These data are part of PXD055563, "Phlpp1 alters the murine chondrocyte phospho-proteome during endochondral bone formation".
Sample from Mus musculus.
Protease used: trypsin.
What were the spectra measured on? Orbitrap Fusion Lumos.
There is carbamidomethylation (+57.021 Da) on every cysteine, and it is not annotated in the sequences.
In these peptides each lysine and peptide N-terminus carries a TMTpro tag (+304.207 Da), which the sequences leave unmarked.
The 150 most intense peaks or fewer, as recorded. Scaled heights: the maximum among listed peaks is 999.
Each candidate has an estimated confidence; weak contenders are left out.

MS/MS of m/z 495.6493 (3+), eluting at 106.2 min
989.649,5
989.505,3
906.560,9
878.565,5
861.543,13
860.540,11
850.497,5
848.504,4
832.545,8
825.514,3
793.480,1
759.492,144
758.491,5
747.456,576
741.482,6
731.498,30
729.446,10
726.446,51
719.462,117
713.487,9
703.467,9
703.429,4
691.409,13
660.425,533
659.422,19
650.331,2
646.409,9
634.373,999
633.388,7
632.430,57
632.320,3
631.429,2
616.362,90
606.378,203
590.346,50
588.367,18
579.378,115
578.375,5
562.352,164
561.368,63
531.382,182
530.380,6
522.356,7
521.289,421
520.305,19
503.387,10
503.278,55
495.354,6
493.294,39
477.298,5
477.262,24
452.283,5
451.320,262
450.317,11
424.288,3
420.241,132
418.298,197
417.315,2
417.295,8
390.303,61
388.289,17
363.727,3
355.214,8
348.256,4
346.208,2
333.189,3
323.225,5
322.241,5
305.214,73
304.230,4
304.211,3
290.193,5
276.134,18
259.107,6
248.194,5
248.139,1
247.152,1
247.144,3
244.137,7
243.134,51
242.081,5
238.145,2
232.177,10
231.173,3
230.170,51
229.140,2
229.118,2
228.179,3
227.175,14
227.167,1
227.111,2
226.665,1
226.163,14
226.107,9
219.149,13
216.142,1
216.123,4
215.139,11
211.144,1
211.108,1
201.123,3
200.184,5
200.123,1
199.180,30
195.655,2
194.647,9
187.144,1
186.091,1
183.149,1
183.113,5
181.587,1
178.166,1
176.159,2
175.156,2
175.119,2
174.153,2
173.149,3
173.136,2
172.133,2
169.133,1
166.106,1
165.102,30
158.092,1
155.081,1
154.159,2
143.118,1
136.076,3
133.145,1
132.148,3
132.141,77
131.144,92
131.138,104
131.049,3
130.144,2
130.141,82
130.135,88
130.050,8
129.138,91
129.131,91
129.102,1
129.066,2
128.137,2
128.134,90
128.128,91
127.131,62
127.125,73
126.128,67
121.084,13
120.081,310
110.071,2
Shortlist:
- ILEVFQK 99%
PTMs: only the fixed ones
Precursor error: +0.1 ppm
Protein: FAT atypical cadherin 1 (Fat1, A0A1L1SQU7)
Protein positions: 3755-3761
Taxon: Mus musculus
Residues whose order the peaks leave open: none
Matched peaks: b3 (660.425); imm. F (120.081); y1 (451.320); b1 (418.298); b2 (531.382); y2-NH3 (562.352); b4 (759.492); y2 (579.378); reporter (131.138); reporter (131.144); reporter (129.138); reporter (128.128); reporter (129.131); reporter (128.134); reporter (130.135); reporter (130.141); reporter (132.141); reporter (127.125); intact tag (305.214); reporter (126.128); y2-H2O (561.368); reporter (127.131); a1 (390.303); a3 (632.430); y3 (726.446); a4 (731.498); y1 2+ (226.163); imm. F isotope (121.084); a2 (503.387); b5 (906.560); y3-NH3 2+ (355.214); b4-H2O (741.482); a5 (878.565); y2 2+ (290.193); y4 (825.514); y3 2+ (363.727); reporter (132.148); reporter (128.137); reporter (130.144); y1 2+ isotope (226.665); reporter (133.145)